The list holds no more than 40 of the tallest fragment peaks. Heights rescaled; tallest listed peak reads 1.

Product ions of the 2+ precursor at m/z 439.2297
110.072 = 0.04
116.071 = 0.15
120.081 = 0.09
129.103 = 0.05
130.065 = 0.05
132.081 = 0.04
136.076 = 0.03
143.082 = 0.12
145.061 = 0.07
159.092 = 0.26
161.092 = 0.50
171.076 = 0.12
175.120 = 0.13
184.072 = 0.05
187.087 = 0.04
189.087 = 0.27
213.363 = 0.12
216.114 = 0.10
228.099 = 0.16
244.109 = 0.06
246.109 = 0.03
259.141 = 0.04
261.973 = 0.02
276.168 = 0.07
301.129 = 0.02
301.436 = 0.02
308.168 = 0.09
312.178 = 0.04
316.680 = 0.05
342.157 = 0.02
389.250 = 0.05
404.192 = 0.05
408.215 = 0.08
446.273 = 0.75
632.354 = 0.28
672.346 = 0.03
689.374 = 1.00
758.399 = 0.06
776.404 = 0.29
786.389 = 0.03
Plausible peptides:
* TSGWGLTR - 0.99
Modifications: none
Calculated mass: 876.4454 Da
Error: -0.6 ppm
Share of listed intensity explained: 81%
Bonds covered: 7 of 7
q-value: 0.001
Protein match: chymotrypsin (ctrb.1, Q7SX97)
Precursor neutral mass: 876.445 Da
Termini: one end was not made by the enzyme
Annotated peaks: 175.120 (y1), 276.168 (y2), 389.250 (y3), 446.273 (y4), 632.354 (y5), 316.680 (y5^2), 689.374 (y6), 776.404 (y7), 189.087 (b2), 246.109 (b3), 259.141 (y2-NH3), 308.168 (y5-NH3^2), 672.346 (y6-NH3), 758.399 (y7-H2O), 171.076 (b2-H2O), 228.099 (b3-H2O), 161.092 (a2), 145.061 (internal-SG), 216.114 (internal-GW-CO), 244.109 (internal-GW), 301.129 (internal-GWG), 159.092 (immonium W)

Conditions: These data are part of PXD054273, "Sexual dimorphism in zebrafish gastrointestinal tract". organism=Danio rerio. The peptides result from digestion with trypsin. Acquired on Q Exactive HF with HCD.